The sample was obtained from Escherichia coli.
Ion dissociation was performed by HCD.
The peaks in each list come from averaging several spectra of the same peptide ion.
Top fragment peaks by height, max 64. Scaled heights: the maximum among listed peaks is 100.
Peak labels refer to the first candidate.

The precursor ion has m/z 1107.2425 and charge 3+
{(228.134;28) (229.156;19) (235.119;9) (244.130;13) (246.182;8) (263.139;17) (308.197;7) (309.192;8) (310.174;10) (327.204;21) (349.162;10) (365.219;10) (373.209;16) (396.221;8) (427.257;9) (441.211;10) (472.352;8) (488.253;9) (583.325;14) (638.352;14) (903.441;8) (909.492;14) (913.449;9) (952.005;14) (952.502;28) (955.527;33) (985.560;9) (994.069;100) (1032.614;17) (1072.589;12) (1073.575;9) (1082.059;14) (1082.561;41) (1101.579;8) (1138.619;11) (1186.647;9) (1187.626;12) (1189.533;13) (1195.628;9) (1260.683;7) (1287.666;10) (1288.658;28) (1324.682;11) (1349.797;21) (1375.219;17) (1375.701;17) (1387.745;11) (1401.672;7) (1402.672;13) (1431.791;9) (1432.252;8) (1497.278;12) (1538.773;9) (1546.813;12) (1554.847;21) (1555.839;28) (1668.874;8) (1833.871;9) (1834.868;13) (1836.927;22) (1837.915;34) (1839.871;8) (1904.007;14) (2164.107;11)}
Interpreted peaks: y2 +VK (246.18) | y4 +LI (472.35) | y10 (1186.65) | y14 (1554.85) | y17 +PHN(deam) (1904.01) | y17^2 (952.50) | y19 +PY (2164.11) | y19^2 (1082.56) | y21^2 +LL (1195.63) | y23^2 +EE (1324.68) | y24^2 +T (1375.22) | y25^2 +L (1431.79) | y26^2 +M (1497.28) | y27^2 +V (1546.81) | b2 +QV (228.13) | b3 +V (327.20) | y2-17 (229.16) | y19-18^2 (1073.58) | b3-18 (309.19) | b3-17 (310.17) | b4-17 (441.21) | b8-17 (913.45) | b10-18 (1138.62) | b21-17^2 (1187.63) | precursor-17^3 (1101.58) | y24^2 isotope (1375.70) | y14 isotope (1555.84)
Possible peptides:
- QVVMLTEELLPYPHN(deam)PASIEQDQVDLIVK (high)
Calculated mass: 3318.7057 Da; Matched intensity: 41%; Cleavages seen: 12 of 28; Protein match: Citrate lyase alpha chain (citF, P75726); Location: 200-228